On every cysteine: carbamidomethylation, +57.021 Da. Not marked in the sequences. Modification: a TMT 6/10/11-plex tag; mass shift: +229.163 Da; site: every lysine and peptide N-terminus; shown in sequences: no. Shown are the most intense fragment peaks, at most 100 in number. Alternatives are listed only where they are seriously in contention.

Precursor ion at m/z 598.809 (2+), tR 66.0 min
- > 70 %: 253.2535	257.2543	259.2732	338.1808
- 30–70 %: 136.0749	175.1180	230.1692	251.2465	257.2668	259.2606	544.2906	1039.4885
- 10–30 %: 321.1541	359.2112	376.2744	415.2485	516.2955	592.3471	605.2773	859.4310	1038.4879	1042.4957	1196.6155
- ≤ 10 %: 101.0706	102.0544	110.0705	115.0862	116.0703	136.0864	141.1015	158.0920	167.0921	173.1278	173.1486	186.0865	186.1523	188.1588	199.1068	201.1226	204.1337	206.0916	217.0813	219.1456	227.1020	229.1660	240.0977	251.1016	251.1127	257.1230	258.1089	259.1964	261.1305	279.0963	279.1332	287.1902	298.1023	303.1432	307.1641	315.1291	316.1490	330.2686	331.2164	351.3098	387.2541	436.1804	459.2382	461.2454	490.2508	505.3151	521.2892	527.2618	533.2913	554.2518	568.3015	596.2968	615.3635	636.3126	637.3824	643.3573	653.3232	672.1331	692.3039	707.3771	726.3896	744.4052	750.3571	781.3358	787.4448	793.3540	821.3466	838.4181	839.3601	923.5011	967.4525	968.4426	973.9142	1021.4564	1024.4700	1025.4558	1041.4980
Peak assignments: y1 175.1180, y2 338.1808, y4 554.2518, y5 653.3232, b1 287.1902, b2 415.2485, b3 544.2906, b4 643.3573, b5 744.4052, b6 859.4310, y1-17 158.0920, y2-17 321.1541, y3-17 436.1804, b3-17 527.2618, b5-18 726.3896, a1 259.1964, a2 387.2541, a3 516.2955, a4 615.3635, int VTD 316.1490, immonium Q 101.0706, immonium E 102.0544, immonium Y 136.0749, cleaved tag 230.1692
Call: GQEVTDYR, 0.99
PTMs: only the fixed ones; Calculated monoisotopic mass: 1195.6036 Da; Matched intensity: 32%; Cleavages seen: 7 of 7; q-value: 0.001; Taxon: Mytilus galloprovincialis; Order taken from the database: none

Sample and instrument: organism=Mytilus galloprovincialis. Sample details: material: oocytes; multiplexed conditions: seawater control, DMSO 1.5 M, ethylene glycol 1.5 M, each cryoprotectant with flash freezing or monitored slow freezing; fraction: 1. Peptides were generated by digestion with trypsin. Instrument used: LTQ Orbitrap Elite.